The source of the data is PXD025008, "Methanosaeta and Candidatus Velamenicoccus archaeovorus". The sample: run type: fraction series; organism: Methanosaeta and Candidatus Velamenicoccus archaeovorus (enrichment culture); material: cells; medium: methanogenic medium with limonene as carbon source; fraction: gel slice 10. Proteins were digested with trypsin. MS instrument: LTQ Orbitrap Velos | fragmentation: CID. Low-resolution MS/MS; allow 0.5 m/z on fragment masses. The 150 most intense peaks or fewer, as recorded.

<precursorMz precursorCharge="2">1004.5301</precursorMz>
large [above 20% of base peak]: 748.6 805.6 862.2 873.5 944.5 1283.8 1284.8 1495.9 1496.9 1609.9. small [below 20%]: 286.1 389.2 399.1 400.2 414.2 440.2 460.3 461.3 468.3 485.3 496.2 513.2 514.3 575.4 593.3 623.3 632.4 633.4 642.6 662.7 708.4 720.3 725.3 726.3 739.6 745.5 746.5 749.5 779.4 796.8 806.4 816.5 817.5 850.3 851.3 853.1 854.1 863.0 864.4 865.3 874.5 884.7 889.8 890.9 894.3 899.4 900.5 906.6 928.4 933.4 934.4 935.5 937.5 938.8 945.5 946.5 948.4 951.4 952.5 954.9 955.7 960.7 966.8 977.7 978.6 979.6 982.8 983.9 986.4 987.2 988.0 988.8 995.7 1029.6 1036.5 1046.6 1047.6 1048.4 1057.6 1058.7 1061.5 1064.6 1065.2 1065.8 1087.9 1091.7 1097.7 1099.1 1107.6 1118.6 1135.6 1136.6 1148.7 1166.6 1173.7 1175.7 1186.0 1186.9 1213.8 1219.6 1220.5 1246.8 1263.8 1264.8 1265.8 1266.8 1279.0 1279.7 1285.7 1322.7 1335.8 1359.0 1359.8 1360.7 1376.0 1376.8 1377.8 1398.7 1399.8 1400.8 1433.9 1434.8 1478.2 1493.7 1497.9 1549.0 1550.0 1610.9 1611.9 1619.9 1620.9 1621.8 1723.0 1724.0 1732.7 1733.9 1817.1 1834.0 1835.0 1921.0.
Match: VWINPDPELAGALGDAITR, probability 99%
Formula: C90H142N24O28; Explained intensity: 80%; Bonds covered: 15 of 18; Stretches of unproven order: V1-W2, P7-E8, I17-T18
Fragment ions: 1495.9 is y(15) | 1283.8 is y(13) | 1496.9 is y(15) M+1 | 805.6 is y(16)++ | 873.5 is y(9) | 862.2 is y(17)++ | 1284.8 is y(13) M+1 | 748.6 is y(15)++ | 1609.9 is y(16) | 944.5 is y(10) | 632.4 is y(6) | 1135.6 is b(10) | 725.3 is b(6) | 1610.9 is y(16) M+1 | 745.5 is y(7) | 513.2 is b(4) | 945.5 is y(10) M+1 | 1057.6 is y(11) | 874.5 is y(9) M+1 | 1376.8 is b(13) | 1064.6 is b(9) | 1398.7 is y(14) | 460.3 is y(4) | 1136.6 is b(10) M+1 | 399.1 is b(3) | 1263.8 is b(12) | 816.5 is y(8) | 1377.8 is b(13) M+1 | 1058.7 is y(11) M+1 | 1047.6 is b(9)-NH3 | 1118.6 is b(10)-NH3 | 1723.0 is y(17) | 746.5 is y(7) M+1 | 633.4 is y(6) M+1 | 1399.8 is y(14) M+1 | 1264.8 is b(12) M+1 | 514.3 is b(4) M+1 | 726.3 is b(6) M+1 | 286.1 is b(2) | 708.4 is b(6)-NH3 | 1359.8 is b(13)-NH3 | 951.4 is b(8) | 575.4 is y(5) | 389.2 is y(3) | 485.3 is a(4) | 934.4 is b(8)-NH3 | 995.7 is p-H2O++ | 1834.0 is b(18) | 817.5 is y(8) M+1 | 933.4 is b(8)-H2O | 1724.0 is y(17) M+1 | 1835.0 is b(18) M+1 | 952.5 is b(8) M+1 | 1360.7 is b(13)-NH3 M+1 | 1048.4 is b(9)-NH3 M+1 | 461.3 is y(4) M+1 | 935.5 is b(8)-NH3 M+1